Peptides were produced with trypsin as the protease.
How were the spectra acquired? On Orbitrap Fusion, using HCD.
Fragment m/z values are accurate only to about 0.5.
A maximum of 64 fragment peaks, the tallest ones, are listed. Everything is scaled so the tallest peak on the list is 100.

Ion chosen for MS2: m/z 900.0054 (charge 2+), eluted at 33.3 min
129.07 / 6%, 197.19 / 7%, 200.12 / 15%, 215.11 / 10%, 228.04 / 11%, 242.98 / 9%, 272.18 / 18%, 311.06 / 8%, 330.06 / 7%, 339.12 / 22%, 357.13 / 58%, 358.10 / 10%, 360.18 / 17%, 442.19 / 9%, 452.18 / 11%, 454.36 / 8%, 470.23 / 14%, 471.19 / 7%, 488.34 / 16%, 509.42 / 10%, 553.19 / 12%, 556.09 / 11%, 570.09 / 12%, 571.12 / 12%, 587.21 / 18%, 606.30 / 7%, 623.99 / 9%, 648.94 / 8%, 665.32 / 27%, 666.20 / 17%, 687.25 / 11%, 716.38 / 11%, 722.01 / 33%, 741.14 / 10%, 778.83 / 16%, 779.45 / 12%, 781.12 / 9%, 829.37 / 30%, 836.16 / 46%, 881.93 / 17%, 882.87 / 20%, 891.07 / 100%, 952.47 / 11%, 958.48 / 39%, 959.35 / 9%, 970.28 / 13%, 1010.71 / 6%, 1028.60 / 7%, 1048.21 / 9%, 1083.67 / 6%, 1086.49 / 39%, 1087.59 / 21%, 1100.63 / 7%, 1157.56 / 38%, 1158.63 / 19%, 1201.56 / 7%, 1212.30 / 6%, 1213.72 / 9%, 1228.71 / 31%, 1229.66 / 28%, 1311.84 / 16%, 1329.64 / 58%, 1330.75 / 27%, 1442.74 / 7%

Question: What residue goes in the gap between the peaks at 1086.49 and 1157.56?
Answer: The residue mass of alanine (A) is 71.04, which matches the gap of 71.07.

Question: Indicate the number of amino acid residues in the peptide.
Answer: 17 residues.

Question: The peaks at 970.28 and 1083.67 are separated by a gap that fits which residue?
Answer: Delta = 113.39; match: leucine or isoleucine (L/I) (residue mass 113.08).

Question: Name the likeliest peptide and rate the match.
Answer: ELNITAAKEIEVGAGRK (confidence 99%)

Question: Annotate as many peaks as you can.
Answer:
mz,ion
129.07,y_1-H2O
215.11,a_2
242.98,b_2
339.12,b_3-H2O
357.13,b_3
358.10,b_3 iso1
360.18,y_3
442.19,a_4
452.18,b_4-H2O
470.23,b_4
488.34,y_5
553.19,b_5-H2O
587.21,y_6
665.32,y_13^2
716.38,y_7
722.01,y_14^2
778.83,y_15^2
829.37,y_8
891.07,precursor-H2O^2
952.47,b_9-H2O
958.48,y_9
959.35,y_9 iso1
970.28,b_9
1083.67,b_10
1086.49,y_10
1087.59,y_10 iso1
1157.56,y_11
1158.63,y_11 iso1
1228.71,y_12
1229.66,y_12 iso1
1311.84,b_12
1329.64,y_13
1330.75,y_13 iso1
1442.74,y_14